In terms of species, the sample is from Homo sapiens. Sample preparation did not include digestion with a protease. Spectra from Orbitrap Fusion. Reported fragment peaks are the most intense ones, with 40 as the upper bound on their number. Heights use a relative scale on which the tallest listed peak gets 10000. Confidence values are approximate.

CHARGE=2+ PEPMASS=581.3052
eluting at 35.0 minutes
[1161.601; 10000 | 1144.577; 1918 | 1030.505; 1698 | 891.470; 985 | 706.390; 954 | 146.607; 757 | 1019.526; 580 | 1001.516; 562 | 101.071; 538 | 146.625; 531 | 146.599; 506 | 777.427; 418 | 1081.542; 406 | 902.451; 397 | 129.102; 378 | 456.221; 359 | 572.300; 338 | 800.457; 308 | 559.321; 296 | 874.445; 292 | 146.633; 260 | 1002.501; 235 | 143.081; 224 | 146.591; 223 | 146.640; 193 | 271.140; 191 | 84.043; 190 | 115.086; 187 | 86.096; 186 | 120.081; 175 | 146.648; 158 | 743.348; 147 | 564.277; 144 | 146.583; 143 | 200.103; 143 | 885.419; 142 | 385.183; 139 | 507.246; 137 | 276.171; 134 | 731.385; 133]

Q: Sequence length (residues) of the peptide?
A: Length: 11 residues.

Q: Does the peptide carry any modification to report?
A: None to report.

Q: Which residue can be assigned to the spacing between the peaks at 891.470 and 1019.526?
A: With a residue mass of 128.059, glutamine (Q) matches the gap of 128.056.

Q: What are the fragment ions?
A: {"y5": 559.321, "y6": 706.390, "y7": 777.427, "y8": 891.470, "y9": 1019.526, "b2": 143.081, "b3": 271.140, "b4": 385.183, "b5": 456.221, "b7": 731.385, "b9": 902.451, "b10": 1030.505, "y8-NH3": 874.445, "y9-NH3": 1002.501, "b9-NH3": 885.419, "b10-NH3 2+": 507.246, "a2": 115.086, "prec-H2O 2+": 572.300, "prec": 1161.601, "Imm-Q-NH3": 84.043, "Imm-L/I": 86.096, "Imm-Q": 101.071, "Imm-F": 120.081}

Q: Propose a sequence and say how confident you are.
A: AAQNAFKGNQI - 0.99

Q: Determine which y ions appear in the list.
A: y5, y6, y7, y8 and y9.